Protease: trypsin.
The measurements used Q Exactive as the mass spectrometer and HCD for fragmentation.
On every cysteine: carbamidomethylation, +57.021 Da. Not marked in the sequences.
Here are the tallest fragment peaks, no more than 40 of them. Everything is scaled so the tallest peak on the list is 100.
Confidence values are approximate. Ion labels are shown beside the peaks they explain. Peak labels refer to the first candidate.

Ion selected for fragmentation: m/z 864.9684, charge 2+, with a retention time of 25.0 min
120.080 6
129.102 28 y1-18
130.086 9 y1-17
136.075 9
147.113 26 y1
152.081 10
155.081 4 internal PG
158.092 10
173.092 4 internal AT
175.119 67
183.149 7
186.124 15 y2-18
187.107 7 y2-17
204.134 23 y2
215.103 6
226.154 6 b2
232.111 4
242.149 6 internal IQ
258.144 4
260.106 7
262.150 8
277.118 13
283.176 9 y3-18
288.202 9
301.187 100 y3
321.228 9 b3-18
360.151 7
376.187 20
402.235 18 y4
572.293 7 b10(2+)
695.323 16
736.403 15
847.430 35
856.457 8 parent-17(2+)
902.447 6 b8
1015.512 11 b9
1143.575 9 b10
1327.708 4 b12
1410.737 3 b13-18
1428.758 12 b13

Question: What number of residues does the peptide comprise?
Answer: Its length is 16 residues.

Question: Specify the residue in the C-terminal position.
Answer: Lysine, symbol K.

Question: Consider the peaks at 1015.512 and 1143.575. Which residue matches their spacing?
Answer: The separation is 128.063, consistent with glutamine (Q) at residue mass 128.059.

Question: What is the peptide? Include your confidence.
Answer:
1. KPLTSNCTIQIATPGK | 99%

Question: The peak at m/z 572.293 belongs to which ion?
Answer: The annotation at m/z 572.293 is b10(2+), which stands for the first 10 residues (KPLTSNCTIQ), charge 2+.

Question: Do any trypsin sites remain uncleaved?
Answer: The peptide contains none.

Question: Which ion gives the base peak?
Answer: The peak at m/z 301.187 comes from y3, that is, the last 3 residues (PGK), charge 1+.